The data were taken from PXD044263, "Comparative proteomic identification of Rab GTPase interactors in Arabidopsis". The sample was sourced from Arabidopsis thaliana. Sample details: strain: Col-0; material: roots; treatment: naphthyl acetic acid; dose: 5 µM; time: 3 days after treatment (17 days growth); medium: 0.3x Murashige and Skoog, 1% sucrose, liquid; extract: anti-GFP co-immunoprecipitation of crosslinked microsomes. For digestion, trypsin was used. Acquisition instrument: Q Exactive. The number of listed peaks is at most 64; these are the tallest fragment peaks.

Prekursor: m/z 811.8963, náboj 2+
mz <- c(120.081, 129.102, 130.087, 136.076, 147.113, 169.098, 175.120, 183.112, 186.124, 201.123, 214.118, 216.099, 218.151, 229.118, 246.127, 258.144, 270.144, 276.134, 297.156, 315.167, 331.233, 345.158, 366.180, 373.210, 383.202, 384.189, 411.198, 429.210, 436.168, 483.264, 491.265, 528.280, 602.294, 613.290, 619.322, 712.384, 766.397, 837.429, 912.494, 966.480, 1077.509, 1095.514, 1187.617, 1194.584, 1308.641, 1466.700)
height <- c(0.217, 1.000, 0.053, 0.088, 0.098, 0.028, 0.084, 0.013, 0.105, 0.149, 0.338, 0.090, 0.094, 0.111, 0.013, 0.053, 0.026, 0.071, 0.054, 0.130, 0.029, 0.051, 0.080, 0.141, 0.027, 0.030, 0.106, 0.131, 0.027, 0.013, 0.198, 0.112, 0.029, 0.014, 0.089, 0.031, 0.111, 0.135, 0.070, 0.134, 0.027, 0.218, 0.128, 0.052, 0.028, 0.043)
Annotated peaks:
120.08,imm(F)
129.10,a1
130.09,y1-NH3
147.11,y1
186.12,a2
201.12,y2-NH3
214.12,b2
216.10,int(TN)
218.15,y2
229.12,int(VE)
276.13,int(FQ)
297.16,b3-H2O
315.17,b3
331.23,y3
345.16,int(C[+57.0215]IA)
411.20,b4-H2O
429.21,b4
436.17,int(FQC[+57.0215])
491.27,y4
528.28,b5
602.29,y5-NH3
619.32,y5
766.40,y6
837.43,y7
966.48,y8
1077.51,y9-H2O
1095.51,y9
1194.58,y10
1308.64,y11
1466.70,y13
Proposed sequence: [+57.0215]-VGTNVEEAFQC[+57.0215]IAK (0.85); else anything else (0.15)
Chemical formula: C69H111N19O24S | Monoisotopic mass: 1621.7770 Da | Mass error: +0.6 ppm | Explained intensity: 83% | Bonds covered: 13 of 13 | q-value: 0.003 | Protein match: Ras-related protein RABG3f (RABG3F, Q9LS94) | Protein positions: 161-174 | Organism: Arabidopsis thaliana | Observed mass: 1621.778 Da